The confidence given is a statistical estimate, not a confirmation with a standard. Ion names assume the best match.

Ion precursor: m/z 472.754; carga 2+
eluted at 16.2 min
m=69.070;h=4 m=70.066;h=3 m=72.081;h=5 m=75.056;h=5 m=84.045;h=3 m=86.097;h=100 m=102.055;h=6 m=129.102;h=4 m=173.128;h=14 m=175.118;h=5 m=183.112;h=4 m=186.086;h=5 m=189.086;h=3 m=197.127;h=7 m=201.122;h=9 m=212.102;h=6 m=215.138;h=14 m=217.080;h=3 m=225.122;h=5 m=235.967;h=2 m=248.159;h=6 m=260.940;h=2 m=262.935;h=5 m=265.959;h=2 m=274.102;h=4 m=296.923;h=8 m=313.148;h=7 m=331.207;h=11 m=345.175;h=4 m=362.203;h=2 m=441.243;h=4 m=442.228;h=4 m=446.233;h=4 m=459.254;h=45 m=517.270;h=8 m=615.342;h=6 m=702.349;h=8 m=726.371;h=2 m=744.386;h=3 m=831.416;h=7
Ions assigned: y2 = 248.159 | y3 = 362.203 | y4 = 459.254 | y6 = 615.342 | y7 = 744.386 | y8 = 831.416 | b2 = 201.122 | y1-18 = 129.102 | y3-17 = 345.175 | y4-18 = 441.243 | y4-17 = 442.228 | y7-18 = 726.371 | b2-18 = 183.112 | a2 = 173.128 | internal-SE-28 = 189.086 | internal-VP = 197.127 | internal-PN = 212.102 | internal-SE = 217.080 | internal-SEG = 274.102 | internal-PNT = 313.148 | imm. P = 70.066 | imm. V = 72.081 | imm. E-18 = 84.045 | imm. L/I = 86.097 | imm. E = 102.055
Peptide: ISEGVPNTK
Confidence: 99%
Mods: none | Calculated mass: 943.4975 Da | Share of listed intensity explained: 75% | Backbone bonds with an ion: 6 of 8 | Protein: Putative Cytochrome c (NITMOv2_0731, A0A0K2G980) | Species: Nitrospira moscoviensis | Measured neutral mass: 943.493 Da

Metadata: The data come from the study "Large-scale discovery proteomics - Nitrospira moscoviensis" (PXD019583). The origin of the sample is Nitrospira moscoviensis. Recorded for this sample: run type: fraction series; strain: M-1; genome: NZ_CP011801.1; material: cells; medium: NOB mineral salts medium with nitrite; setting: membrane bioreactor, steady state; extract: soluble protein fraction, high pH reversed-phase fractionated; fraction: high pH fraction 1. The digesting enzyme was trypsin. The instrument in this experiment was Q Exactive.